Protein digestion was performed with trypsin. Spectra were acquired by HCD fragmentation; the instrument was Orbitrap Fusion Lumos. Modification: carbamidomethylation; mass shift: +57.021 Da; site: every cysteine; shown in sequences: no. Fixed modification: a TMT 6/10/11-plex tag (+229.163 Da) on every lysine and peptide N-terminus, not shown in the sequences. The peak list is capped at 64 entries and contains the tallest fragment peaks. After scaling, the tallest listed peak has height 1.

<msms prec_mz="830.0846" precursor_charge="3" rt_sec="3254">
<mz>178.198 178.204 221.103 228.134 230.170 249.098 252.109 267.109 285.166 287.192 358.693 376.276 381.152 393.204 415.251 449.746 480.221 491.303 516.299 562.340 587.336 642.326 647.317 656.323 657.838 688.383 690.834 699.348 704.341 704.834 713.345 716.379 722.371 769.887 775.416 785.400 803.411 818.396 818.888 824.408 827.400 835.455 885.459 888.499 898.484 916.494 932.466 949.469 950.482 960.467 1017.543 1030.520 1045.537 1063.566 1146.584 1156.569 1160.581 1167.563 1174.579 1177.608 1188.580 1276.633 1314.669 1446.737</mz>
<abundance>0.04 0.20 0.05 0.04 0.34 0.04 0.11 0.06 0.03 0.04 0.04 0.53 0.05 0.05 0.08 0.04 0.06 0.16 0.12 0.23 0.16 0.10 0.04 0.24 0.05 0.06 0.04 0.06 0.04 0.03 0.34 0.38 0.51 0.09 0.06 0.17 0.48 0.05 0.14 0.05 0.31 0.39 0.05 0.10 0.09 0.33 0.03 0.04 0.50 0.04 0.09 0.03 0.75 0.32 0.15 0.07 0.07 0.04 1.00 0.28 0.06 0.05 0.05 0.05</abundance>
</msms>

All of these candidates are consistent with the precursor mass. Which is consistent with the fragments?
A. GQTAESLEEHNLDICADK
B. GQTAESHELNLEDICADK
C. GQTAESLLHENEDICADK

Pick A, GQTAESLEEHNLDICADK. In terms of matched b and y ions, the counts are 23 for A, 14 for B and 15 for C.

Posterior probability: 0.99
Fragment ions: 376.276 [y1] | 491.303 [y2] | 562.340 [y3] | 722.371 [y4] | 835.455 [y5] | 950.482 [y6] | 1063.566 [y7] | 1177.608 [y8] | 1314.669 [y9] | 657.838 [y9++] | 287.192 [b1] | 415.251 [b2] | 516.299 [b3] | 587.336 [b4] | 716.379 [b5] | 803.411 [b6] | 916.494 [b7] | 1045.537 [b8] | 1174.579 [b9] | 656.323 [b10++] | 713.345 [b11++] | 769.887 [b12++] | 827.400 [b13++] | 932.466 [y6-H2O] | 1160.581 [y8-NH3] | 699.348 [b5-NH3] | 785.400 [b6-H2O] | 898.484 [b7-H2O] | 1156.569 [b9-H2O] | 647.317 [b10-H2O++] | 704.341 [b11-H2O++] | 704.834 [b11-NH3++] | 818.396 [b13-H2O++] | 818.888 [b13-NH3++] | 688.383 [a5] | 775.416 [a6] | 888.499 [a7] | 1017.543 [a8] | 1146.584 [a9] | 824.408 [prec-NH3+++] | 228.134 [internal NL] | 249.098 [internal EH-H2O] | 252.109 [internal HN] | 267.109 [internal EH] | 381.152 [internal EHN] | 480.221 [internal HNLD] | 230.170 [whole tag]